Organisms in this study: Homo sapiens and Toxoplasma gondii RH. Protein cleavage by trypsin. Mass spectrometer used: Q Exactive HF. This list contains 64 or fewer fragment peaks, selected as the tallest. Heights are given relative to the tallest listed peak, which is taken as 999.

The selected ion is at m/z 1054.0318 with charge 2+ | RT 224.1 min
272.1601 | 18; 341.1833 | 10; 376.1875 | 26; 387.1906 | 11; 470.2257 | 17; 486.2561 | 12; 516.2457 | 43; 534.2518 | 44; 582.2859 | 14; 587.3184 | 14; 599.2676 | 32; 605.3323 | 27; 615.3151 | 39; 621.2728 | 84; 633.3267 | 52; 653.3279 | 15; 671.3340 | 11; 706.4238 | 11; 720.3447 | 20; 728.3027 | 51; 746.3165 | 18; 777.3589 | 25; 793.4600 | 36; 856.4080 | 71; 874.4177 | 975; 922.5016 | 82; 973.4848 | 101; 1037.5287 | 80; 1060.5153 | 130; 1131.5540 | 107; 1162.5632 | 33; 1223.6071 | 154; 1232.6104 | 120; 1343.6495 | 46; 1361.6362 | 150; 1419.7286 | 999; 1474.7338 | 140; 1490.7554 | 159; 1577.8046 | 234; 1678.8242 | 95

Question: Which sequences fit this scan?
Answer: SALFDVIETASVPGVSEEEK
Confidence: very high

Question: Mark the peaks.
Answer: {"272.16": "b3", "341.18": "int. SVPG", "376.19": "int. LFD", "387.19": "y3-18", "470.23": "int. PGVSE", "516.25": "b5-18", "534.25": "b5", "599.27": "int. PGVSEE", "605.33": "a6", "615.32": "b6-18", "621.27": "y5", "633.33": "b6", "720.34": "y6", "777.36": "y7", "856.41": "y8-18", "874.42": "y8", "973.48": "y9", "1060.52": "y10", "1131.55": "y11", "1232.61": "y12", "1343.65": "y13-18", "1361.64": "y13", "1474.73": "y14"}

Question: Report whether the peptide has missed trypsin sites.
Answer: Missed sites: 0.

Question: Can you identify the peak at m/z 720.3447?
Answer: The peak at m/z 720.3447 belongs to y6, i.e. the last 6 residues (VSEEEK), charge 1+.